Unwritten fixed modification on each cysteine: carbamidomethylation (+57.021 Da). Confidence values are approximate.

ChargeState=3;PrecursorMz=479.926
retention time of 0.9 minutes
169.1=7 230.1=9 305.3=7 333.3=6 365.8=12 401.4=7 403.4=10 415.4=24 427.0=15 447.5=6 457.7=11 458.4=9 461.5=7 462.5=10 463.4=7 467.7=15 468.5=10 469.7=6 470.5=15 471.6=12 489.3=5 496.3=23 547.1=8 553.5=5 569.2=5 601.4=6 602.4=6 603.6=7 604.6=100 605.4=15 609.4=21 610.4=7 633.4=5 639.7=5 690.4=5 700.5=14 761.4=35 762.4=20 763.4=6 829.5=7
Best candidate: [Acetyl]-LKDAYPVLYTGR (0.80)
Measured neutral mass: 1436.756 Da
Assignments: b7 2+ = 415.4; y4 = 496.3; y5 = 609.4; b4 = 470.5; b6 2+ = 365.8; y7 2+ = 403.4; b7 = 829.5; y5 iso1 = 610.4; y5 2+ = 305.3; y3 = 333.3; b5 = 633.4; b9 2+ = 553.5

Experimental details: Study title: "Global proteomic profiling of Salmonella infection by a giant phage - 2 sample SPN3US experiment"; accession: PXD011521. The study profiles the proteome of Salmonella enterica serovar Typhimurium cells infected with the giant phage SPN3US. It compares them with an uninfected culture at 20 minutes post infection. Each sample's gel lane was cut into six slices that were analysed separately. Cleavage enzyme: trypsin. Spectrometer: LTQ Orbitrap Velos. Low-resolution MS/MS; allow 0.5 m/z on fragment masses.